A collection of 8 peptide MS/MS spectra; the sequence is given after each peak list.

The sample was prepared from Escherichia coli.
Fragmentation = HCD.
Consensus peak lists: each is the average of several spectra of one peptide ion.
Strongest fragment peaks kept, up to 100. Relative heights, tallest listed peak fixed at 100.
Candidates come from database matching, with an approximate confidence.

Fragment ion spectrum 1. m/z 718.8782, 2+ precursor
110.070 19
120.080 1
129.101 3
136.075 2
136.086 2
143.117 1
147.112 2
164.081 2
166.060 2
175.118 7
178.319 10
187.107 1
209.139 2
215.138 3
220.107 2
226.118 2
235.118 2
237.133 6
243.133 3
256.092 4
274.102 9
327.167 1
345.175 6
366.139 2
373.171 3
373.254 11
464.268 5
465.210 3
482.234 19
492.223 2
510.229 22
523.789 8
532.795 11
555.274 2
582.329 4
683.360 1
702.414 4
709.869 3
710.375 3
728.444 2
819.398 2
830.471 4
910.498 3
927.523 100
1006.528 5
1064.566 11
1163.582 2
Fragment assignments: y1 +R = 175.12, y3 +VV = 373.25, y6 +TLD = 702.41, y7 +Q = 830.47, y8 +P = 927.52, y8(2+) = 464.27, y9(2+) +H = 532.80, y10(2+) +V = 582.33, y12(2+) +SD = 683.36, b3 +ASD = 274.10, b4 +V = 373.17, b5 +H = 510.23, y8-NH3 = 910.50, y9-H2O(2+) = 523.79, b3-H2O = 256.09, b5-H2O = 492.22, a4 = 345.18, a5 = 482.23, precursor-H2O(2+) = 709.87, internal VH-CO = 209.14, internal TL = 215.14, internal PQ = 226.12, internal HP = 235.12, internal VH = 237.13, internal PQT = 327.17, internal PQTLD = 555.27, immonium H = 110.07, precursor-H2O(2+) M+1 = 710.38
Proposed peptide: ASDVHPQTLDVVR - secure
Species: Escherichia coli

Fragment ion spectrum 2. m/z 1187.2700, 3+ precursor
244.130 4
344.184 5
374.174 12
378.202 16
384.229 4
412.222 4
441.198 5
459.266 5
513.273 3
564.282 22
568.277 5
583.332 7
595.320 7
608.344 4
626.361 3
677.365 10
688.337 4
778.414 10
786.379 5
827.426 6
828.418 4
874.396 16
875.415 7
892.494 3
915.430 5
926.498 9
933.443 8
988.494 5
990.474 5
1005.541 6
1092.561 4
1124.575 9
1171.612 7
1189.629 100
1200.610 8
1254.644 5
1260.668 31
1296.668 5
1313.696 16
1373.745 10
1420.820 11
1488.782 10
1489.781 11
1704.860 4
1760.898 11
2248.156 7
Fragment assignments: y4 = 378.20, y5 +W = 564.28, y6 +L = 677.37, y7 +T = 778.41, y9 +NL = 1005.54, y10 +S = 1092.56, y11 +P = 1189.63, y11(2+) = 595.32, y12 +A = 1260.67, y13 +L = 1373.75, y14 +D = 1488.78, y18 = 1760.90, b8 = 786.38, b9 +F = 933.44, b10 +G = 990.47, b12 +PL = 1200.61, b13 +L = 1313.70, y11-H2O = 1171.61, b6-H2O = 568.28, b9-H2O = 915.43, b13-NH3 = 1296.67, internal PEF = 374.17, internal PSNL = 412.22, internal PSNLT = 513.27, internal PSNLTL = 626.36, y14 M+1 = 1489.78
Proposed peptide: ASQN[+0.9840]AIEAFGPLLPEFLGGSADLAPSNLTLWSGSK - probable
Species: Escherichia coli

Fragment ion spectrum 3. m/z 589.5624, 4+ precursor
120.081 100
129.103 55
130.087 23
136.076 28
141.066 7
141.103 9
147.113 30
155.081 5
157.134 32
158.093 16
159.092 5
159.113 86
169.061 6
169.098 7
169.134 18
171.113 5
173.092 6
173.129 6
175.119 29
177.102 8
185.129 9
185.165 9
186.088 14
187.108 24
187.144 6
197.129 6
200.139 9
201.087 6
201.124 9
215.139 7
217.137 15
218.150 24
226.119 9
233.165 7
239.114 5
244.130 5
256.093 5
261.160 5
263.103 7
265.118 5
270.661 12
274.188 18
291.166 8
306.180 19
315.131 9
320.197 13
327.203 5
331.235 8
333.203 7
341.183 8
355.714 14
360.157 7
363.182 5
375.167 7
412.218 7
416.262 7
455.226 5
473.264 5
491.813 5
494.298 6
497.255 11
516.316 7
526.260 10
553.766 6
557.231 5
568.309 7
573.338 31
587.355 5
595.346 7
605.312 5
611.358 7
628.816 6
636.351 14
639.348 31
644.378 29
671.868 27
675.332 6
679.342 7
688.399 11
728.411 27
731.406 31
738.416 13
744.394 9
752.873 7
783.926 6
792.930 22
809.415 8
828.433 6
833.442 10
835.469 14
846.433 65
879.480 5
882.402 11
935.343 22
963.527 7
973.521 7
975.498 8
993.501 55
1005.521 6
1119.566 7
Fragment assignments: y1 +K = 147.11, y2 +A = 218.15, y3 +I = 331.24, y4 +Y = 494.30, y5 +T = 595.35, y8 +HC[+57.0215]L = 1005.52, y9 +N = 1119.57, y10(2+) +H = 628.82, y11(2+) +T = 679.34, y12(2+) +F = 752.87, y13(2+) +I = 809.42, b2 +AP = 169.10, b4 +DK = 412.22, b5 +N = 526.26, b6 +I = 639.35, b7 +V = 738.42, b13(2+) = 744.39, y1-H2O = 129.10, y1-NH3 = 130.09, y2-H2O = 200.14, y2-NH3 = 201.12, a2 = 141.10, a6 = 611.36, internal NIV = 327.20, internal PDK = 341.18, internal C[+57.0215]LT = 375.17, internal PDKN = 455.23, internal PDKNI = 568.31, immonium F = 120.08, immonium Y = 136.08
Proposed peptide: APDKNIVIFTHNHC[+57.0215]LTYIAK - secure
Species: Escherichia coli

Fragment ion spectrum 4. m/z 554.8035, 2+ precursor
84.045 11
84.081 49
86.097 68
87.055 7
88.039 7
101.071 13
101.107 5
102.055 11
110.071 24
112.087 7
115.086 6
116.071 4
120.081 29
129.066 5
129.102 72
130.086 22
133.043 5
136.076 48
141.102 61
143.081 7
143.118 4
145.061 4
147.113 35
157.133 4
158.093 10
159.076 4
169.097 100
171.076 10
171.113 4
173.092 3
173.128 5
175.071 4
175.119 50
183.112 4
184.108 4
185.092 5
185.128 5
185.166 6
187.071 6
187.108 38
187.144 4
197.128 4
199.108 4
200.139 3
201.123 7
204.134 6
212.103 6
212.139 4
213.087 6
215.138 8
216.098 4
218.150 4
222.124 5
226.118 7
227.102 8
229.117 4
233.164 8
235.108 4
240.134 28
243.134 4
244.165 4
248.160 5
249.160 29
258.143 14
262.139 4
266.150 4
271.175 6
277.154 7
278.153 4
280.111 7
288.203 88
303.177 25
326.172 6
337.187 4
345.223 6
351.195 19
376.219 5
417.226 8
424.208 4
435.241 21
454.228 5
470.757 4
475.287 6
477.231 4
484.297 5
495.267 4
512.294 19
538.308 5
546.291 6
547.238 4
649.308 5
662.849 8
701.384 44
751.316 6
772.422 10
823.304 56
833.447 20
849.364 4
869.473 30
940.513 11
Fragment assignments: y1 +K = 147.11, y2 +T = 248.16, y3 +Q = 376.22, y4 +V = 475.29, y6 +PE = 701.38, y6(2+) = 351.20, y7 +A = 772.42, y8 +P = 869.47, y8(2+) = 435.24, y9 +A = 940.51, y9(2+) = 470.76, b2 +AP = 169.10, b3 +A = 240.13, b4 +P = 337.19, y1-H2O = 129.10, y1-NH3 = 130.09, b3-H2O = 222.12, a2 = 141.10, a3 = 212.14, precursor-NH3(2+) = 546.29, internal PAP = 266.15, internal PEV = 326.17, internal PEVQ = 454.23, immonium E-H2O = 84.05, immonium K-NH3 = 84.08, immonium Q = 101.07, immonium K = 101.11, immonium E = 102.06
Proposed peptide: APAPAPEVQTK - secure
Species: Escherichia coli

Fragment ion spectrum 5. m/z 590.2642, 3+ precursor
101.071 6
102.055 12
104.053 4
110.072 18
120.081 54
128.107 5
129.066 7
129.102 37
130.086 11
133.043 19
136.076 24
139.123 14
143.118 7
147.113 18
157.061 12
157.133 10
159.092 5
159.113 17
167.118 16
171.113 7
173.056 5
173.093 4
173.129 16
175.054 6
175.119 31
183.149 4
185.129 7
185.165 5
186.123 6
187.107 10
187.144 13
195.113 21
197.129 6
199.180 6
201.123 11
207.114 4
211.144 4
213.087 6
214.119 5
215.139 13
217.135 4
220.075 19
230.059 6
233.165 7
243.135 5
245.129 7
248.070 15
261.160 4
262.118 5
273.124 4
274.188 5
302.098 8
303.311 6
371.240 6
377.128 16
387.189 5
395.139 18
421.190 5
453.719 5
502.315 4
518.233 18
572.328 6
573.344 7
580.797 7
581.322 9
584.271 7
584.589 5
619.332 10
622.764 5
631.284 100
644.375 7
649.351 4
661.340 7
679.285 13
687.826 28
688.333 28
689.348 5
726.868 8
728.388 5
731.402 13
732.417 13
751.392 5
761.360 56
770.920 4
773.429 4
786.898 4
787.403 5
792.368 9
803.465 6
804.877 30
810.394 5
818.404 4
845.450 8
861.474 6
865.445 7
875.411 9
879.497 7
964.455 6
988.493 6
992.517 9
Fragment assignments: y1 +R = 175.12, y6(2+) = 453.72, y7(2+) +E = 518.23, y9(2+) +PE = 631.28, y10(2+) +L = 687.83, y11(2+) +F = 761.36, y12(2+) +S = 804.88, b2 +C[+57.0215]S = 248.07, b3 +F = 395.14, b2-H2O = 230.06, b3-H2O = 377.13, a1 = 133.04, a2 = 220.08, precursor-NH3(3+) = 584.59, immonium E = 102.06, immonium M = 104.05, immonium F = 120.08, immonium W = 159.09, y10(2+) M+1 = 688.33
Proposed peptide: C[+57.0215]SFLPEEREWMER - secure

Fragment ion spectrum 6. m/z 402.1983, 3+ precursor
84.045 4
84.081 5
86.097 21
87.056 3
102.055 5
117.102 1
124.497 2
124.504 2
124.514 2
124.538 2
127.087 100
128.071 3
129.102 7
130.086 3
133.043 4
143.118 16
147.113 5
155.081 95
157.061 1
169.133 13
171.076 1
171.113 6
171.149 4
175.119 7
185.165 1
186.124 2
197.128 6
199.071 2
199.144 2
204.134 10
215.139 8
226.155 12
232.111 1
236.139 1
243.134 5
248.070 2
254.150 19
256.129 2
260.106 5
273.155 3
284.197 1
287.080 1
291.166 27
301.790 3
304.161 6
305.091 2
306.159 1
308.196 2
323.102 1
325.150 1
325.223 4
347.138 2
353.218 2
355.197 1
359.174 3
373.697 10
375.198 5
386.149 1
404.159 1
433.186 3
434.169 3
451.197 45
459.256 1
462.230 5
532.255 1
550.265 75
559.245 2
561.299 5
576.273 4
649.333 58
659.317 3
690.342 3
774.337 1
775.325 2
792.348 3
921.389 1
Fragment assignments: y1 +R = 175.12, y2 +E = 304.16, y3 +A = 375.20, y4 +S = 462.23, y5 +N = 576.27, y7 +SE = 792.35, y8 +E = 921.39, b2 +AV = 171.11, b3 +I = 284.20, y5-NH3 = 559.25, y7-H2O = 774.34, y7-NH3 = 775.33, a2 = 143.12, immonium E-H2O = 84.05, immonium L/I = 86.10, immonium N = 87.06, immonium E = 102.06
Proposed peptide: AVIESENSAER - probable
Species: Escherichia coli

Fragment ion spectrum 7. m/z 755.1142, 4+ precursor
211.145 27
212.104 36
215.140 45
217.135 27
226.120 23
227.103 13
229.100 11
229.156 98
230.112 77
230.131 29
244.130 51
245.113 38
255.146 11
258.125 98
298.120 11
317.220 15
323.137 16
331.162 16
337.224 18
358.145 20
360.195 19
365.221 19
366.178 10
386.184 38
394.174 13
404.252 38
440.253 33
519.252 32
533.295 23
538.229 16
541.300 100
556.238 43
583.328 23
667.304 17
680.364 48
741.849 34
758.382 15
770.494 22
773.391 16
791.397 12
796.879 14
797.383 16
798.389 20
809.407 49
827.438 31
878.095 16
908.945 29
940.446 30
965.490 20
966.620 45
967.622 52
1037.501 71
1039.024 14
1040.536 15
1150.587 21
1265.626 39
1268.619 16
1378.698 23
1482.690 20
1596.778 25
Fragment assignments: y3 +IGK = 317.22, y4 +S = 404.25, y5 +E = 533.30, y6 +F = 680.36, y7 +E = 809.41, y8 +M = 940.45, y9 +P = 1037.50, y9(2+) = 519.25, y10 +L = 1150.59, y12 +LD = 1378.70, y13(2+) +H = 758.38, y16(2+) +TEA = 908.95, y17(2+) +L = 965.49, y18(2+) +F = 1039.02, y25(3+) = 878.10, b2 +AW = 258.13, b3 +Q = 386.18, y7-H2O = 791.40, a2 = 230.13, internal PGG = 212.10, internal AGT = 230.11, internal PME = 358.15, internal HLD = 366.18
Proposed peptide: AWQPGGAGTDFLTEAHLDLPMEFESIGK - secure
Species: Escherichia coli

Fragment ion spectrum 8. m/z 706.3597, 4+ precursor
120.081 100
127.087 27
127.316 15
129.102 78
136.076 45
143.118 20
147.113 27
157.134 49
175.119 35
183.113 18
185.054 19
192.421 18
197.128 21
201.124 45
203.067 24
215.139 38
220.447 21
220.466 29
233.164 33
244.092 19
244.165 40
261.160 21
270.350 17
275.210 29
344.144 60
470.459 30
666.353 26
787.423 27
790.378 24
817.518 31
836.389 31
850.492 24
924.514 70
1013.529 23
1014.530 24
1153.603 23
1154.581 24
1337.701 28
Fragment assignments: y1 +K = 147.11, y2 +K = 275.21, y7 = 924.51, y9 +ND = 1153.60, y11 +AL = 1337.70, b3 +DDL = 344.14, y1-H2O = 129.10, a2 = 203.07, immonium F = 120.08, immonium Y = 136.08
Proposed peptide: DDLLEVAMELENIALNDPYFIEKK - probable
Species: Escherichia coli